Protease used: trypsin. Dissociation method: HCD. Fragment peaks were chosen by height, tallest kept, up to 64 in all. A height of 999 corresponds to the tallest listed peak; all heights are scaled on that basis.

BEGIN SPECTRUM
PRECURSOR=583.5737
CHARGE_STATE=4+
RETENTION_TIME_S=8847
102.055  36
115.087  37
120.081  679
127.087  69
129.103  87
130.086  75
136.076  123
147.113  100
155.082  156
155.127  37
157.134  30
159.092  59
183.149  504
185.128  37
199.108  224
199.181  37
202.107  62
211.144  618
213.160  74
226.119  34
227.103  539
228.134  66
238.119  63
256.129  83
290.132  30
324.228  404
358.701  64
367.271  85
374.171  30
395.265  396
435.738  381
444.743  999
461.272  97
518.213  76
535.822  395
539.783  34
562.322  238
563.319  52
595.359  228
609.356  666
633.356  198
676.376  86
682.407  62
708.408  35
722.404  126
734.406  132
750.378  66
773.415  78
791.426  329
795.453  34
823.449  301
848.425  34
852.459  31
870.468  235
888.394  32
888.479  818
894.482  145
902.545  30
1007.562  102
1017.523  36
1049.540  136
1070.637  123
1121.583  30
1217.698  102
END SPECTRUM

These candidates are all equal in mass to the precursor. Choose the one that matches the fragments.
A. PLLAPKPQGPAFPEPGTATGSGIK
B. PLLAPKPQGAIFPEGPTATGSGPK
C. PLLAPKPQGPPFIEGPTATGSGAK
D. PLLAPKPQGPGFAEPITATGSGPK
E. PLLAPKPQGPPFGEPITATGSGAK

It is A, PLLAPKPQGPAFPEPGTATGSGIK. Tally of matched b and y ions: 18 for A, 5 for B, 5 for C, 5 for D and 5 for E.

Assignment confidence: 99%
Fragment assignments: immonium E (102.055), immonium F (120.081), internal GP-CO (127.087), y1-H2O (129.103), y1-NH3 (130.086), y1 (147.113), internal GP (155.082), internal LA-CO (157.134), a2 (183.149), internal LA (185.128), internal PE-CO (199.108), b2 (211.144), internal PQ (226.119), internal PE (227.103), internal PGT-H2O (238.119), internal PGT (256.129), b3 (324.228), y8-H2O++ (358.701), a4 (367.271), internal FPE (374.171), b4 (395.265), y10-H2O++ (435.738), y10++ (444.743), y5 (461.272), b11++ (535.822), y6 (562.322), b12++ (609.356), y7 (633.356), b14++ (722.404), y8 (734.406), y9-H2O (773.415), y9 (791.426), y10-H2O (870.468), y10 (888.479), b9 (902.545), y11 (1017.523), b11 (1070.637), b12 (1217.698)